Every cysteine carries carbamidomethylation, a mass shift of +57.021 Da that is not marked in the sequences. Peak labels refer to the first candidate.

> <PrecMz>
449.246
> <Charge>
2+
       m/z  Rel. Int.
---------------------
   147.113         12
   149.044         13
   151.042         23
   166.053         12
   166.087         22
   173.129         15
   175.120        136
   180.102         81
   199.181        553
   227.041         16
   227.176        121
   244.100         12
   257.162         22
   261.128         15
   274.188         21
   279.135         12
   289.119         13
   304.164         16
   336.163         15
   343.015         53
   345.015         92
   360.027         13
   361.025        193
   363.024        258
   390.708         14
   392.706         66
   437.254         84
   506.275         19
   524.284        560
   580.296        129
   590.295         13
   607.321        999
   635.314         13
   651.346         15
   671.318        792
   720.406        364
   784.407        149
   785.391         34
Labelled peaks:
  175.120 y1
  274.188 y2
  437.254 y3
  524.284 y4
  671.318 y5
  336.163 y5++
  784.407 y6
  392.706 y6++
  227.176 b2
  257.162 y2-NH3
  506.275 y4-H2O
  607.321 y5-CH4SO
  304.164 y5-CH4SO++
  720.406 y6-CH4SO
  199.181 a2
  261.128 int(IM[+15.9949])
Top candidate: IIM[+15.9949]SYVR
Chance of being right: 99%
Modifications: oxidation on M3
Calculated mass: 896.4790 Da
Bonds covered: 6 of 6
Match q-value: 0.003
Order not shown by the fragments: none

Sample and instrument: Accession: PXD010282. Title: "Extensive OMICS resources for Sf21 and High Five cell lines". Species listed for the study: Spodoptera frugiperda and Trichoplusia ni. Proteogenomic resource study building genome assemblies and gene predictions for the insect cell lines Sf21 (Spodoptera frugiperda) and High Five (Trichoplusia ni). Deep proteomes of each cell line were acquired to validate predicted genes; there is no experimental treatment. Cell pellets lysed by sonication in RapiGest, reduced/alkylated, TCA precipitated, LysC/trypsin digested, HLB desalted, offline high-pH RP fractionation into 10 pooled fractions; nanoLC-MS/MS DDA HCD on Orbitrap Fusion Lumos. Digestion of the proteins employed trypsin. These are deconvoluted peaks, so an ion of higher charge, the precursor included, can appear at its 1+ m/z.